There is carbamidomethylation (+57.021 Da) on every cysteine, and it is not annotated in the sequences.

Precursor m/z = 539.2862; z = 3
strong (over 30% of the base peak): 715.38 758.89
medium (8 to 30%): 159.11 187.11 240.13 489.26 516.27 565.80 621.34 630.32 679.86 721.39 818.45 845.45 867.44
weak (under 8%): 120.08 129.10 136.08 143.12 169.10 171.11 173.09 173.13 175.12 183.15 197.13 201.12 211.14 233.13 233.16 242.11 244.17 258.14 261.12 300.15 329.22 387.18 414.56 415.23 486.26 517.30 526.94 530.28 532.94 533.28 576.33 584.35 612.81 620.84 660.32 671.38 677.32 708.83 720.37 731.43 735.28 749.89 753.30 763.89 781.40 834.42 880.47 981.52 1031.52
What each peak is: 175.12 (y(1)), 660.32 (y(5)), 845.45 (y(7)), 1031.52 (y(8)), 516.27 (y(8) 2+), 565.80 (y(9) 2+), 630.32 (y(10) 2+), 679.86 (y(11) 2+), 715.38 (y(12) 2+), 758.89 (y(13) 2+), 187.11 (b(2)), 258.14 (b(3)), 486.26 (b(5)), 749.89 (y(13)-H2O 2+), 169.10 (b(2)-H2O), 240.13 (b(3)-H2O), 159.11 (a(2)), 533.28 (p-H2O 3+), 143.12 (int(AV-CO)), 171.11 (int(AV)), 300.15 (int(AVE))
Ranked matches: {"VSAVEVWGKEENLR": "confident"}
Modified residues: none; Precursor mass error: +0.1 ppm; Measured neutral mass: 1614.837 Da

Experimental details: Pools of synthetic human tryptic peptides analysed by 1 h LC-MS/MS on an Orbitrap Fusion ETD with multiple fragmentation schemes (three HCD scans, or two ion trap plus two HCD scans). Recorded for this sample: run type: standard. Note that fragmentation was by HCD. Material: synthetic peptides.